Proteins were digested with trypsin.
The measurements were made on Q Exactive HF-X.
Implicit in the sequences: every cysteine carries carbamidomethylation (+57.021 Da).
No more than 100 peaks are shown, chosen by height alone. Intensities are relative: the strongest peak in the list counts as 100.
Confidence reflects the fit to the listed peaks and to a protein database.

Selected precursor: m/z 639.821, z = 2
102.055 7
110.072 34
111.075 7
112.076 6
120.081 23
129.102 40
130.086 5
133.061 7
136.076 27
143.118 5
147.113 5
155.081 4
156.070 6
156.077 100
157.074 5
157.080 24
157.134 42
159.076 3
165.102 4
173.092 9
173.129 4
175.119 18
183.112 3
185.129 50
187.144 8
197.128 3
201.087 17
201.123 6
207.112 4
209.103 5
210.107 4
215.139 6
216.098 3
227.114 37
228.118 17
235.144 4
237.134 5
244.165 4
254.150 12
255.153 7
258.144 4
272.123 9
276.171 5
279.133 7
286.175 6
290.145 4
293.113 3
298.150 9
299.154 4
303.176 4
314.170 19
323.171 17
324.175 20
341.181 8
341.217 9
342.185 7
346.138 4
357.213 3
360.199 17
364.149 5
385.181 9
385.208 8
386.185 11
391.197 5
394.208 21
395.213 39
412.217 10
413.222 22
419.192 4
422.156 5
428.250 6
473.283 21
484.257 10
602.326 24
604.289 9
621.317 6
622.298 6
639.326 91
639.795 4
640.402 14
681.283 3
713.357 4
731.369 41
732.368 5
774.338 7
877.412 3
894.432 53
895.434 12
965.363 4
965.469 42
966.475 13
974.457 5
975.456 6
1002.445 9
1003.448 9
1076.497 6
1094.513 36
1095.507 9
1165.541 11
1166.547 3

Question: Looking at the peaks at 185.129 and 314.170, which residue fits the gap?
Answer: The distance between the peaks is 129.041, which fits the residue mass of glutamate (E), 129.043.

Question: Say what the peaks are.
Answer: {"175.119": "y1 +R", "303.176": "y2 +Q", "360.199": "y3 +G", "473.283": "y4 +I", "602.326": "y5 +E", "731.369": "y6 +E", "894.432": "y7 +Y", "965.469": "y8 +A", "1094.513": "y9 +E", "1165.541": "y10 +A", "185.129": "b2 +LA", "314.170": "b3 +E", "385.208": "b4 +A", "713.357": "y6-H2O", "877.412": "y7-NH3", "1076.497": "y9-H2O", "157.134": "a2", "286.175": "a3", "357.213": "a4", "272.123": "internal-AEA", "346.138": "internal-EAY-H2O", "364.149": "internal-EAY", "422.156": "internal-YEE", "102.055": "imm. E", "136.076": "imm. Y", "732.368": "y6 isotope", "895.434": "y7 isotope", "966.475": "y8 isotope", "1095.507": "y9 isotope", "1166.547": "y10 isotope"}

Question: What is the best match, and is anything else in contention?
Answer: LAEAYEEIGQR (prob. 0.99)